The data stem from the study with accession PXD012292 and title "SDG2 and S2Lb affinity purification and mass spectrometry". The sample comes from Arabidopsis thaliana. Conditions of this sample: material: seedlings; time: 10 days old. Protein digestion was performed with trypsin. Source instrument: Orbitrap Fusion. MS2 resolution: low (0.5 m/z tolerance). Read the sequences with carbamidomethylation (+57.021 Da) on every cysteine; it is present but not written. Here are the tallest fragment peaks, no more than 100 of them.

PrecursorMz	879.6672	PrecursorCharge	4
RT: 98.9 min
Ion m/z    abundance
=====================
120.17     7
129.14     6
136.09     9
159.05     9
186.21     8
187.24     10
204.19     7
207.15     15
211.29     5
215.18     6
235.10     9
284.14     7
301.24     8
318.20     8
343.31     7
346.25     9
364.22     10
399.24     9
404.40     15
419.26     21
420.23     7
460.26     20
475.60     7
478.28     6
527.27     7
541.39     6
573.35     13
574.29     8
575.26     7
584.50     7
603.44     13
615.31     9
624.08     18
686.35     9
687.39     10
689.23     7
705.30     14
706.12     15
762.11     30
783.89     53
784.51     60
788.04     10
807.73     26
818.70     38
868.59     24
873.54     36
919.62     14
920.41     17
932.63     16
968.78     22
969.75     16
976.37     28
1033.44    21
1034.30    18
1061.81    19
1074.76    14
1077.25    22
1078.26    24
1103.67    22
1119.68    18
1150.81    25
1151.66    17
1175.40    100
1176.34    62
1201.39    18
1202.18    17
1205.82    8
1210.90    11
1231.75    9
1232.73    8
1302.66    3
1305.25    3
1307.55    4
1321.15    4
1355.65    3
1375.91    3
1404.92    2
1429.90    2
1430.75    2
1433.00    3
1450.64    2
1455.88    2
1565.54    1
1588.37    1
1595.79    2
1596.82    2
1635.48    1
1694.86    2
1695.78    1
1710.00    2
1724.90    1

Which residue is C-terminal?
Arginine (R).

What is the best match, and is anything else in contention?
WNYDGSSTGQAPGEDSEVILYPQAIFRDPFR [confident]

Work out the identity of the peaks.
120.17 [imm(F)], 136.09 [imm(Y)], 159.05 [imm(W)], 284.14 [b2-NH3], 301.24 [b2], 419.26 [y3], 420.23 [y3 isotope], 624.08 [y10^2], 705.30 [b6-H2O or y11^2], 762.11 [y12^2], 807.73 [y21^3], 818.70 [y13^2], 976.37 [y16^2], 1033.44 [y17^2], 1175.40 [y20^2], 1210.90 [y21^2], 1450.64 [b14], 1565.54 [b15]

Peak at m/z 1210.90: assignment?
Ion: y21^2. m/z: 1210.90. Corresponds to the last 21 residues (APGEDSEVILYPQAIFRDPFR), charge 2+.

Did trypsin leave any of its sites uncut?
Missed cleavages: 1; C-terminal to R27.

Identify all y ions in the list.
y3, y10, y12, y13, y16, y17, y20 and y21.